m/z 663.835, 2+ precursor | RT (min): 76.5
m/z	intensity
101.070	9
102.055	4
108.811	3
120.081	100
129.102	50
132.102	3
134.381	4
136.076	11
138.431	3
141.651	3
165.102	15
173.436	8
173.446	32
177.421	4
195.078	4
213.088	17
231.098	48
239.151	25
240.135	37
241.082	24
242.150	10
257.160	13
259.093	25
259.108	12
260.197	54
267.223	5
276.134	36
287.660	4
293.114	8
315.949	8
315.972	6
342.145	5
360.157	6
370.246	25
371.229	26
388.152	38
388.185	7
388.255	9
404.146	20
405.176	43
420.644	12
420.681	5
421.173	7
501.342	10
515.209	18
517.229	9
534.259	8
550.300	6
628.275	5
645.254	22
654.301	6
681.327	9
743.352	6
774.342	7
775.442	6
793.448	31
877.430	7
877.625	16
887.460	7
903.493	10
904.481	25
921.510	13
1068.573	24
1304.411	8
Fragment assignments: 132.102 y1 +L | 260.197 y2 +K | 388.255 y3 +Q | 501.342 y4 +L | 793.448 y6 +EY | 921.510 y7 +Q | 1068.573 y8 +F | 259.093 b2 +EE | 370.246 y3-H2O | 371.229 y3-NH3 | 775.442 y6-H2O | 903.493 y7-H2O | 904.481 y7-NH3 | 241.082 b2-H2O | 388.152 b3-H2O | 645.254 b5-H2O | 102.055 a1 | 231.098 a2 | 242.150 internal-LQ | 257.160 internal-QK | 276.134 internal-FQ | 293.114 internal-EY | 405.176 internal-EFQ | 421.173 internal-QEY | 534.259 internal-QEYL | 101.070 imm. Q | 120.081 imm. F | 136.076 imm. Y
Top hit: EEFQEYLQKL
Probability: 99%
Alternative assignments: n/a
Modified residues: none | Calculated mass: 1325.6503 Da | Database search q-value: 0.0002 | From protein: Sorting nexin-14 (SNX14, Q9Y5W7) | Taxon: Homo sapiens | Measured neutral mass: 1325.655 Da

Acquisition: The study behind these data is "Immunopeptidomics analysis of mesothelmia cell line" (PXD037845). Source species: Homo sapiens. No protease step here; the peptides were measured undigested. Spectra were acquired on Orbitrap Fusion.